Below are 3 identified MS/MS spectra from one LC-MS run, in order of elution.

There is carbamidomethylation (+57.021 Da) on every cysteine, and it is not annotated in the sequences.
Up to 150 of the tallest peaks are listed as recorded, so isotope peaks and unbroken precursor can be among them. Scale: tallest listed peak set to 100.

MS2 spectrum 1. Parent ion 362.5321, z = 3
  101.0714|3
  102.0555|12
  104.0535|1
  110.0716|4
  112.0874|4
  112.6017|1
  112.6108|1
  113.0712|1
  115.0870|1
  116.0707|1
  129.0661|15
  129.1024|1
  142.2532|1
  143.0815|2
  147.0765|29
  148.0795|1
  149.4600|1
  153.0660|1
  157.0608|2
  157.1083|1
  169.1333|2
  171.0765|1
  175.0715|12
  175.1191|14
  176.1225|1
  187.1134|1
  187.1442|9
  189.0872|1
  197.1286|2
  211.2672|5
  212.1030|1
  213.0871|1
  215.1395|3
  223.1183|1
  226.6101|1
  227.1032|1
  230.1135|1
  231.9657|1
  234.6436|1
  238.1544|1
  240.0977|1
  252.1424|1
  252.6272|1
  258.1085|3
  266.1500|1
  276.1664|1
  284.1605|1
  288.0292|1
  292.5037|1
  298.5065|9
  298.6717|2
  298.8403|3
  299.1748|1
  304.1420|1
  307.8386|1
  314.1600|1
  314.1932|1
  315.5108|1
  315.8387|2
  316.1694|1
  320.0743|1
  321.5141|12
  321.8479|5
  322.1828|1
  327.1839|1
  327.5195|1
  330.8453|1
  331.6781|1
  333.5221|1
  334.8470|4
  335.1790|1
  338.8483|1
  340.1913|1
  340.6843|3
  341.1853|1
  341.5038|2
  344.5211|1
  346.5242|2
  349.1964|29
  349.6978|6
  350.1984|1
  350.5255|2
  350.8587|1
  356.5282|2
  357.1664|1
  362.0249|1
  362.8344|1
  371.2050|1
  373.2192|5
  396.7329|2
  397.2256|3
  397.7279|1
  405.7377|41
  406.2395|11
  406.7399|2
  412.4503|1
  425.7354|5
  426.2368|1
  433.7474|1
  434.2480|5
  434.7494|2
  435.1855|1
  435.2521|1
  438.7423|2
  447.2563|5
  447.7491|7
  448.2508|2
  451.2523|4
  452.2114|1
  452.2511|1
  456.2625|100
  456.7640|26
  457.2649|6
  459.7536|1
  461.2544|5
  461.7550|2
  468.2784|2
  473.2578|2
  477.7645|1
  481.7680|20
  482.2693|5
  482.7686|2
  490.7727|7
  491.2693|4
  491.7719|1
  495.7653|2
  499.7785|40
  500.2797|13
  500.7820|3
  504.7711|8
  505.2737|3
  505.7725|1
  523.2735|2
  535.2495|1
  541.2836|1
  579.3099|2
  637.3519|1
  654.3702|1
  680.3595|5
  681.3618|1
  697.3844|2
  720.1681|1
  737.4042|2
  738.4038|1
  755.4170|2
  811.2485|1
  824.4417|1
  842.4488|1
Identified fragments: 101.07: imm(Q), 110.07: imm(H), 112.09: imm(R-NH3), 147.08: a2+, 148.08: a2+ isotope, 157.06: b2-H2O+, 157.11: y1-H2O+, 171.08: internal ST-H2O, 175.07: b2+, 175.12: y1+, 176.12: y1+ isotope, 187.14: internal TL-CO, 189.09: internal ST, 197.13: internal TL-H2O, 212.10: internal TQ-H2O, 215.14: internal TL, 230.11: internal TQ, 234.64: y3++, 258.11: b3-H2O+, 298.67: y4++, 299.17: y4++ isotope, 314.19: y2-NH3+, 333.52: y8+++, 340.19: y5-H2O++, 340.68: y5-NH3++, 341.19: y5-NH3++ isotope, 349.20: y5++, 349.70: y5++ isotope, 350.20: y5++ 2nd isotope, 356.53: parent-H2O+++, 396.73: y6-H2O++, 397.23: y6-NH3++, 397.73: y6-NH3++ isotope, 405.74: y6++, 406.24: y6++ isotope, 406.74: y6++ 2nd isotope, 447.26: y7-H2O++, 447.75: y7-NH3++, 448.25: y7-NH3++ isotope, 451.25: y3-NH3+, 452.25: y3-NH3+ isotope, 456.26: y7++, 456.76: y7++ isotope, 457.26: y7++ 2nd isotope, 468.28: y3+, 490.77: y8-H2O++, 499.78: y8++, 500.28: y8++ isotope, 500.78: y8++ 2nd isotope, 523.27: internal TQHR, 579.31: y4-NH3+, 680.36: y5-NH3+, 681.36: y5-NH3+ isotope, 697.38: y5+
Top candidate: SSTLTQHRR (very strong)
Intensity explained: 69% | Backbone bonds with an ion: 7 of 8 | Organism: Homo sapiens | Order not fixed by the main ion series: H7-R8

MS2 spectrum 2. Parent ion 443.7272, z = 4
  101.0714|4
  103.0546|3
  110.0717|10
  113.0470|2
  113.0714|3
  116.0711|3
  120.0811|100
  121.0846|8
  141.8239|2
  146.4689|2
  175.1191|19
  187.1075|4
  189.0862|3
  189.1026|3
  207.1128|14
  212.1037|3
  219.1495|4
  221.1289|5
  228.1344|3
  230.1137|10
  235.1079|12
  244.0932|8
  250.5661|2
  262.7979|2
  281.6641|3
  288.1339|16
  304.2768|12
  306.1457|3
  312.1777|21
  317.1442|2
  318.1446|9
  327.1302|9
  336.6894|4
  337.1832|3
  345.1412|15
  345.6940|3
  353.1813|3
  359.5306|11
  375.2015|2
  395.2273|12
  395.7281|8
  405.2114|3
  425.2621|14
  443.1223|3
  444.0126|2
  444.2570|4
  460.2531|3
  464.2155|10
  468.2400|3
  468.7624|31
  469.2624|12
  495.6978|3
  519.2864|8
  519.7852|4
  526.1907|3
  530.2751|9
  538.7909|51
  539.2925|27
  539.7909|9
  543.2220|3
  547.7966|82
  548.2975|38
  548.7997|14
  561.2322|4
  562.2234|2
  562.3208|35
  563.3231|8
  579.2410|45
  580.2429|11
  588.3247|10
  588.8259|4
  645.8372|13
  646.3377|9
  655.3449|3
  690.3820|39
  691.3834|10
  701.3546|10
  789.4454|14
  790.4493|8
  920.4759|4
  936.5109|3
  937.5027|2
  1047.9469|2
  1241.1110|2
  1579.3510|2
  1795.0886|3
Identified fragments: 101.07: imm(Q), 110.07: imm(H), 120.08: imm(F), 121.08: imm(F) isotope, 175.12: y1+, 189.09: internal ST, 207.11: a2+, 212.10: internal TQ-H2O, 228.13: internal VQ, 230.11: internal TQ, 235.11: b2+, 244.09: internal QD, 281.66: y4++, 288.13: internal GTF-H2O, 306.15: internal GTF, 312.18: y2+, 317.14: internal STQ, 318.14: b3-H2O+, 327.13: internal TQD-H2O, 337.18: y5-NH3++, 345.14: internal TQD, 345.69: y5++, 375.20: internal FVQ, 395.23: y6++, 395.73: y6++ isotope, 405.21: internal VGTF, 425.26: y3+, 460.25: y7-NH3++, 464.22: b4+, 468.76: y7++, 469.26: y7++ isotope, 519.29: y8++, 519.79: y8++ isotope, 538.79: y9-H2O++, 539.29: y9-H2O++ isotope, 539.79: y9-H2O++ 2nd isotope, 547.80: y9++, 548.30: y9++ isotope, 548.80: y9++ 2nd isotope, 561.23: b5-H2O+, 562.32: y4+, 563.32: y4+ isotope, 579.24: b5+, 580.24: b5+ isotope, 588.32: y10-H2O++, 588.83: y10-H2O++ isotope, 645.84: y11-H2O++, 646.34: y11-H2O++ isotope, 690.38: y5+, 691.38: y5+ isotope, 789.45: y6+, 790.45: y6+ isotope, 936.51: y7+
Top candidate: FSTQDVGTFVQHIHR (very strong)
Intensity explained: 87% | Backbone bonds with an ion: 12 of 14 | Organism: Homo sapiens | Order not fixed by the main ion series: F1-S2, T3-Q4

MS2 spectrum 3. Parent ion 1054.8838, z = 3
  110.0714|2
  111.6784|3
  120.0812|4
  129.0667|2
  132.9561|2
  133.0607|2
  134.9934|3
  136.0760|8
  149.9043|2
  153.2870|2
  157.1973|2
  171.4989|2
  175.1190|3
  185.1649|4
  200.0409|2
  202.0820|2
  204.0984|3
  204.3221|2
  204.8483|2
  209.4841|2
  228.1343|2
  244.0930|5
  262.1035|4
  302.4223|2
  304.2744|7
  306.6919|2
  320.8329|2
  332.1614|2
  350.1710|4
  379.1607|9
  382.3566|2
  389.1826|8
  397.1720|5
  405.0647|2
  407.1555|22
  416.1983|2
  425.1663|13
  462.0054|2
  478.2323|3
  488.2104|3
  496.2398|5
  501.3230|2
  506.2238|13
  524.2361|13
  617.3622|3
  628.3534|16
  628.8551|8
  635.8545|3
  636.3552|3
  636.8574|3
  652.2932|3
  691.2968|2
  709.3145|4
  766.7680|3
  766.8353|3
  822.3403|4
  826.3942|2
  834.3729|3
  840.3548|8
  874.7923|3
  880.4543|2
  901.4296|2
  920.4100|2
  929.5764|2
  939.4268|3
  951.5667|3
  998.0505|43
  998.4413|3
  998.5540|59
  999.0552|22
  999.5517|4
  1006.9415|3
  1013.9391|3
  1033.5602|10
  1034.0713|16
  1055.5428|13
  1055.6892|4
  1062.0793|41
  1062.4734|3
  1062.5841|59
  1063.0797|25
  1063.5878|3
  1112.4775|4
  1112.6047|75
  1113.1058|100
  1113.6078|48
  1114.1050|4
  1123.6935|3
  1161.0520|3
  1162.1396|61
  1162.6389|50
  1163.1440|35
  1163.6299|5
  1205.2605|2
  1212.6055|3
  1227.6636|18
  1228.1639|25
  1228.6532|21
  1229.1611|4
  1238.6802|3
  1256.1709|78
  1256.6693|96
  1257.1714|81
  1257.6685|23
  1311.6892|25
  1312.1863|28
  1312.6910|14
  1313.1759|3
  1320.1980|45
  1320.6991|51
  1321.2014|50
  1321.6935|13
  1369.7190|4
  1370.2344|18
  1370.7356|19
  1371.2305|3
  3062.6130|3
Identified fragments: 129.07: internal GA, 136.08: imm(Y), 175.12: y1+, 228.13: internal VQ, 244.09: b3-H2O+, 262.10: b3+, 332.16: internal MVT, 350.17: internal SYV, 389.18: internal GMVT, 397.17: a4+, 407.16: b4-H2O+, 416.20: internal VQGM, 425.17: b4+, 478.23: internal SYVQ, 496.24: a5+, 506.22: b5-H2O+, 524.24: b5+, 628.35: y10++, 628.86: y10++ isotope, 652.29: b6+, 709.31: b7+, 822.34: b8-H2O+, 840.35: b8+, 939.43: b9+, 998.05: y17++, 998.55: y17++ isotope, 999.06: y17++ 2nd isotope, 999.55: y17++ 3rd isotope, 1033.56: y18++, 1062.08: y19++, 1062.58: y19++ isotope, 1063.08: y19++ 2nd isotope, 1063.59: y19++ 3rd isotope, 1112.60: y20++, 1113.11: y20++ isotope, 1113.61: y20++ 2nd isotope, 1114.11: y20++ 3rd isotope, 1162.14: y21++, 1162.64: y21++ isotope, 1163.14: y21++ 2nd isotope, 1227.66: y22++, 1228.16: y22++ isotope, 1238.68: y10-NH3+, 1256.17: y23++, 1256.67: y23++ isotope, 1257.17: y23++ 2nd isotope, 1257.67: y23++ 3rd isotope, 1311.69: y24-NH3++, 1312.19: y24-NH3++ isotope, 1312.69: y24-NH3++ 2nd isotope, 1320.20: y24++, 1320.70: y24++ isotope, 1321.20: y24++ 2nd isotope, 1321.69: y24++ 3rd isotope
Top candidate: SSSYVQGMVTGAPMEGLLVPEETLRELLR (strong)
Intensity explained: 84% | Backbone bonds with an ion: 12 of 28 | Organism: Homo sapiens | Order not fixed by the main ion series: P13-V19, P20-L28

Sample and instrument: Biological source: Homo sapiens. Experimental condition: strain: U2OS; material: cells; method: Q Exactive HF; fraction: F6. Digestion protease: trypsin. Note that fragmentation was by HCD.